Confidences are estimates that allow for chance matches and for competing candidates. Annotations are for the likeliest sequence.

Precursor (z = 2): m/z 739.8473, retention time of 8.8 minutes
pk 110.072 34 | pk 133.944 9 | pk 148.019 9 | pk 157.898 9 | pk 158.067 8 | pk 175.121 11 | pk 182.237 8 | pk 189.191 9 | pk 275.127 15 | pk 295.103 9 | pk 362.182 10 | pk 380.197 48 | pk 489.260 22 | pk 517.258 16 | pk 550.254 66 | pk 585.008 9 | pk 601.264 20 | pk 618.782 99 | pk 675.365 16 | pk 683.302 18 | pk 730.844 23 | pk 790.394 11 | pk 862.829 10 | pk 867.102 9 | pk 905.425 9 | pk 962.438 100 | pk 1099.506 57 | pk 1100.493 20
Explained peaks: [(175.121, "y1 +R"), (675.365, "y6"), (790.394, "y7 +D"), (905.425, "y8 +D"), (962.438, "y9 +G"), (1099.506, "y10 +H"), (550.254, "y10²⁺"), (618.782, "y11²⁺ +H"), (683.302, "y12²⁺ +E"), (380.197, "b3 +IEH"), (517.258, "b4 +H"), (362.182, "b3-H2O"), (489.260, "a4"), (730.844, "prec-H2O²⁺"), (275.127, "internal-HH"), (110.072, "imm(H)")]
Potential peptides:
#1 IEHHGDDMAAVQR (confidence 0.99)
Chemical formula: C60H95N21O21S; Calculated mass: 1477.6732 Da; Share of listed intensity explained: 81%; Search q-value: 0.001; Precursor neutral mass: 1477.680 Da; Specificity: one end was not made by the enzyme; Residues the ladder does not order: M8-Q12

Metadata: The material is from Desulfofundulus sp. TPOSR. Sample details: strain: TPOSR (DSM 110707); genome: GCF_011393055.1; material: cells; treatment: methanol (20 mM) as electron donor; time: mid-exponential phase. The peptides result from digestion with trypsin. The fragmentation method was HCD, and the measurements were made on Orbitrap Exploris 480.